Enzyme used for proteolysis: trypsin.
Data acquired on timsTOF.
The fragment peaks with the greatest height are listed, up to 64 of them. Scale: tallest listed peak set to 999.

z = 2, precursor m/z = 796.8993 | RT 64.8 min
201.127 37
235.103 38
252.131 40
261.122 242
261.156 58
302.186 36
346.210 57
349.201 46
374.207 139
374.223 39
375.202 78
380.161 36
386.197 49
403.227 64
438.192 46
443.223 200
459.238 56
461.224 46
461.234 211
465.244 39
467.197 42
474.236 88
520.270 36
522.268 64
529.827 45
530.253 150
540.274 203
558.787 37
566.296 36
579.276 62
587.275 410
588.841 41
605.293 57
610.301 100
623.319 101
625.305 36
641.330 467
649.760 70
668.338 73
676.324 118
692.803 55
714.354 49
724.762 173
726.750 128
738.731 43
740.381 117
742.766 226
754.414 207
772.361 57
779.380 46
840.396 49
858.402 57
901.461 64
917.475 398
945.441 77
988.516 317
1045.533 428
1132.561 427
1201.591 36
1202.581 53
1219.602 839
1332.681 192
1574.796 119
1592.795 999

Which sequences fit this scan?
* (ac)-AFLSSGAYLTHQQK (prob. 99%)

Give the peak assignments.
1592.80 -> precursor, 1219.60 -> y11, 641.33 -> y5, 1045.53 -> y9, 1132.56 -> y10, 587.28 -> b6-H2O, 917.48 -> y7, 988.52 -> y8, 261.12 -> b2, 461.23 -> b4, 754.41 -> y6, 540.27 -> y4, 443.22 -> b4-H2O, 1332.68 -> y12, 530.25 -> b5-H2O, 374.21 -> b3, 676.32 -> b7, 740.38 -> y13^2, 623.32 -> y5-H2O, 610.30 -> y11^2, 403.23 -> y3, 261.16 -> int(FL), 605.29 -> b6, 346.21 -> a3, 459.24 -> y7^2, 1202.58 -> y11-NH3, 386.20 -> y3-NH3, 1201.59 -> y11-H2O

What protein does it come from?
NADH dehydrogenase [ubiquinone] 1 beta subcomplex subunit 9 (NDUFB9, Q02369), residues 2 to 15.

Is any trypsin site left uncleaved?
Missed cleavages: none.

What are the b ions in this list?
b2, b3, b4, b6 and b7.